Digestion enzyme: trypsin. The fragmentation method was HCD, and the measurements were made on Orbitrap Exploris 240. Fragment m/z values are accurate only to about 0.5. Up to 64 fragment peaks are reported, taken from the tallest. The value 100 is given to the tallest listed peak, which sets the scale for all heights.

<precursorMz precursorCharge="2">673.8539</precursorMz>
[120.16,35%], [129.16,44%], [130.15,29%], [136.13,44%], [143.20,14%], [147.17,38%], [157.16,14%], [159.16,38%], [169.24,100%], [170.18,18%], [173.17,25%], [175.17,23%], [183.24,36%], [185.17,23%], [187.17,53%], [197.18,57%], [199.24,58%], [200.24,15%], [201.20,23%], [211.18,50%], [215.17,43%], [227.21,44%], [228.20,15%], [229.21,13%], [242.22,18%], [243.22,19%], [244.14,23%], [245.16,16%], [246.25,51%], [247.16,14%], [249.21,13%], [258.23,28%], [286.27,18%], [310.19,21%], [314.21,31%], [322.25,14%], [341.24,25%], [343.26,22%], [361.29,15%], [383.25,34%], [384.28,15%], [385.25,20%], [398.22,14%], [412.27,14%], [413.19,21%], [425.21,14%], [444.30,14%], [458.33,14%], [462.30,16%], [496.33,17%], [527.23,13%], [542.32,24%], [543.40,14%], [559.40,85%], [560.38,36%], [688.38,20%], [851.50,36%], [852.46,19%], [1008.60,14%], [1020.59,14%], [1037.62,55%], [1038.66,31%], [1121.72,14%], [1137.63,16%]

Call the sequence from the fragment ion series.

With a charge of 2+, the precursor at m/z 673.8539 amounts to 1345.693 Da as a neutral molecule.

For the y series, read from the C-terminus and start from water plus a proton (19.018):
y1 147.17: +128.15 = K/Q
y2 246.25: +99.08 = V
y3 361.29: +115.04 = D
y4 462.30: +101.01 = T
y5 559.40: +97.10 = P
y6 688.38: +128.98 = E
y7 851.50: +163.12 = Y
y8 1037.62: +186.12 = W
MH+ exceeds the last y ion by 309.08, corresponding to a gap, not read here

Start at 1.007 (a proton) and follow the b series from the N-terminus:
b2 211.18: +210.17 = a mass that would fit L/I + P
b3 310.19: +99.01 = V
b4 496.33: +186.14 = W

The steps fix (210.17 Da)VWYEPTDV(K/Q), where a mass stands for residues that they leave open.

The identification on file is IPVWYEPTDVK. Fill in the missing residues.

Gap 210.17 -> IP (210.137)
The peptide's calculated mass is 1345.692 Da.

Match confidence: confident
Peak identities: {"y5": 559.40, "y8": 1037.62, "y2": 246.25, "b2": 211.18, "y1-H2O": 129.16, "Y immonium": 136.13, "y1": 147.17, "W immonium": 159.16, "y5 M+1": 560.38, "a2": 183.24, "y7": 851.50, "y8 M+1": 1038.66, "y5-NH3": 542.32, "y3-H2O": 343.26, "b3": 310.19, "y6": 688.38, "y7 M+1": 852.46, "b4": 496.33, "y4": 462.30, "y3": 361.29, "y4-H2O": 444.30}